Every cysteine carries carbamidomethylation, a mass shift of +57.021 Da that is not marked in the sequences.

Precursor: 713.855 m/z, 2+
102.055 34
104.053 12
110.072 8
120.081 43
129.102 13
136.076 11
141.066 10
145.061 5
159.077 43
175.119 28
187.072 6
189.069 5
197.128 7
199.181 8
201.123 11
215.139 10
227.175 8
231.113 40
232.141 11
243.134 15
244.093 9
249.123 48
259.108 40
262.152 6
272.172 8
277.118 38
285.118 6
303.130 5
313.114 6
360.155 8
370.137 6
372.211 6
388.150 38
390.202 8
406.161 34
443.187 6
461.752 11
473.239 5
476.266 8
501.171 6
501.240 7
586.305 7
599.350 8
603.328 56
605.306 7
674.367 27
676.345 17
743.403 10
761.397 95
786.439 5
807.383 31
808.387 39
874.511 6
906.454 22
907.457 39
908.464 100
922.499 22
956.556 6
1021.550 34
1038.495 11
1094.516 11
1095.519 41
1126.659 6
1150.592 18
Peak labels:
| m/z | ion |
|---|---|
| 175.119 | y1 |
| 262.152 | y2 |
| 603.328 | y5 |
| 674.367 | y6 |
| 761.397 | y7 |
| 908.464 | y8 |
| 1021.550 | y9 |
| 1150.592 | y10 |
| 277.118 | b2 |
| 406.161 | b3 |
| 586.305 | y5-NH3 |
| 259.108 | b2-H2O |
| 388.150 | b3-H2O |
| 102.055 | a1 |
| 249.123 | a2 |
| 141.066 | int SA-H2O |
| 159.077 | int SA |
| 201.123 | int LS |
| 215.139 | int EL-CO |
| 243.134 | int EL |
| 390.202 | int FEL |
| 104.053 | imm(M) |
| 120.081 | imm(F) |
Call: EFELFSAPMLSR
Conf.: 99%
Also possible: nothing close
Modified residues: none
Chemical formula: C65H99N15O19S
Calculated mass: 1425.6962 Da
Share of listed intensity explained: 60%
Protein match: Long-chain-fatty-acid CoA ligase (MXAN_1528, Q1DC43)
Position in protein: 427-438
Taxon: Myxococcus xanthus
Observed mass: 1425.695 Da
Another precursor seems to contribute: GSDAGMVMAELMGR [z=2] - b2 145.061, y2 232.141, y4 476.266, y5 605.306, y6 676.345, y7 807.383, y8 906.454, y10 1094.516

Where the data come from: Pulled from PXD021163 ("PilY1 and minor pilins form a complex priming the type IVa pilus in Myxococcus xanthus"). Taxon: Myxococcus xanthus DK 1622. Experimental condition: strain: DK1622 derivative. The digesting enzyme was trypsin. Note that the instrument was Q Exactive.